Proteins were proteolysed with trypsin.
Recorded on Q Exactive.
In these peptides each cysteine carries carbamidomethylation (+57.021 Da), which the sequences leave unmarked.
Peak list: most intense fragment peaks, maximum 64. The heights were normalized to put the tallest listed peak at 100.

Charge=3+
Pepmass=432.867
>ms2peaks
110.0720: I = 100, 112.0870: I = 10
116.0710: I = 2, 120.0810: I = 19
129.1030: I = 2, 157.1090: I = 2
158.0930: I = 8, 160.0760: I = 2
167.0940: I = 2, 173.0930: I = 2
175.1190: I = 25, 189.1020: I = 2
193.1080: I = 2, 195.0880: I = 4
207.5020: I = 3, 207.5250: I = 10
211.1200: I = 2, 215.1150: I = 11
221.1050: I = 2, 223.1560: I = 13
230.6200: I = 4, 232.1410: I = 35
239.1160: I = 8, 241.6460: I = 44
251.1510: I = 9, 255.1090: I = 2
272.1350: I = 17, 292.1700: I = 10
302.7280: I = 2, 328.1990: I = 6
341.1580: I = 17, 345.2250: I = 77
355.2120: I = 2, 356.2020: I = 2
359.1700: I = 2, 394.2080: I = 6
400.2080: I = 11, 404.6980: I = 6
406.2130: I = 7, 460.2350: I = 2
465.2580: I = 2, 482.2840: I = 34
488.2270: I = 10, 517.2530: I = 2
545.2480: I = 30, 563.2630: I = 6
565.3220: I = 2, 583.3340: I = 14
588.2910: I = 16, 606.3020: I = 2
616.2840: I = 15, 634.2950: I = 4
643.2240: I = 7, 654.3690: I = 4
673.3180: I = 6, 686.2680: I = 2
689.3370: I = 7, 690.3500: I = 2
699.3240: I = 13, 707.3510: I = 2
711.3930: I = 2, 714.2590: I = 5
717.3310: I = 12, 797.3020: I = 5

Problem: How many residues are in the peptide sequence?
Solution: The peptide has 11 residues.

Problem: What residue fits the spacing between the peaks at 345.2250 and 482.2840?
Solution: The spacing comes out at 137.0590. That corresponds to histidine (H), residue mass 137.0589.

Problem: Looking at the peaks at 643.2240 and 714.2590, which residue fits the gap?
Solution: gap=71.0350; residue=alanine (A); residue mass=71.0371

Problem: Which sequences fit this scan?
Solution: RDS(+79.97)FGATHIGR (confidence 99%)

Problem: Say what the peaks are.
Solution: {"imm. H": 110.0720, "y3": 345.2250, "y4++": 241.6460, "y2": 232.1410, "y4": 482.2840, "b5-H3PO4": 545.2480, "y1": 175.1190, "imm. F": 120.0810, "b3-H3PO4": 341.1580, "b2": 272.1350, "b6-H3PO4": 616.2840, "y5": 583.3340, "int. HI-CO": 223.1560, "b7-H3PO4": 717.3310, "prec-H3PO4+++": 400.2080, "y2-NH3": 215.1150, "y5++": 292.1700, "b4-H3PO4": 488.2270, "imm. R-NH3": 112.0870, "int. HI": 251.1510, "y1-NH3": 158.0930, "int. TH": 239.1160, "b5": 643.2240, "y3-NH3": 328.1990, "b6": 714.2590, "b7-H2O": 797.3020, "y6": 654.3690, "y4-NH3": 465.2580, "y7": 711.3930, "int. TH-H2O": 221.1050, "b2-NH3": 255.1090, "int. AT": 173.0930, "y5-H2O": 565.3220, "y1-H2O": 157.1090, "b7-H3PO4++": 359.1700, "y7++": 356.2020, "int. TH-CO": 211.1200, "a6": 686.2680}

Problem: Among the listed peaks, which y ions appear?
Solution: y1, y2, y3, y4, y5, y6 and y7.